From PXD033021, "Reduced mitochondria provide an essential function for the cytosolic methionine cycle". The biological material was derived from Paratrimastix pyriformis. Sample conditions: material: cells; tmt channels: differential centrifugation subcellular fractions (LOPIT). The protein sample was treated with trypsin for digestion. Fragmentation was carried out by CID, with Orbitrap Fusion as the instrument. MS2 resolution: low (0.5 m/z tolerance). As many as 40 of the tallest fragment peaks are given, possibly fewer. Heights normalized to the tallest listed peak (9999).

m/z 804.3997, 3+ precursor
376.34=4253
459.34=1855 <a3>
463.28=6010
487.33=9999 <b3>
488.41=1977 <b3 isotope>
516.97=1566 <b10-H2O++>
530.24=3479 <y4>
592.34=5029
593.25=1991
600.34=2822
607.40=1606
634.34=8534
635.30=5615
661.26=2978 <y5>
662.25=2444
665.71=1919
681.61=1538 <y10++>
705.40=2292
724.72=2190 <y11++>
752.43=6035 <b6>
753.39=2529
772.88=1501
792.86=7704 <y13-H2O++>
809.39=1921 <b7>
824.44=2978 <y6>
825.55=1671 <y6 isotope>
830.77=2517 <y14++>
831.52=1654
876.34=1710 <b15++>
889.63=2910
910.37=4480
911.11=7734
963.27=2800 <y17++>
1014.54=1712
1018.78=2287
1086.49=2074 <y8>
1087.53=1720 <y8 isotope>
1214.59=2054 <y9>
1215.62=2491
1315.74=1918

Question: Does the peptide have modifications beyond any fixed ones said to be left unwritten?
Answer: Yes. Mods: a TMT 6/10/11-plex tag on the N-terminus.

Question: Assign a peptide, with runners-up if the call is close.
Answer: [+229.1629]-GSLPPAGPGSFQDFYMFAHR
P(correct): 99%

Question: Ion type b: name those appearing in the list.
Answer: b3, b6, b7 and b15.

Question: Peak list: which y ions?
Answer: y4, y5, y6, y8, y9, y10, y11, y14 and y17.

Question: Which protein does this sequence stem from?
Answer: Defective in cullin neddylation protein (PAPYR_654, A0ABQ8UU55), residues 232 to 251.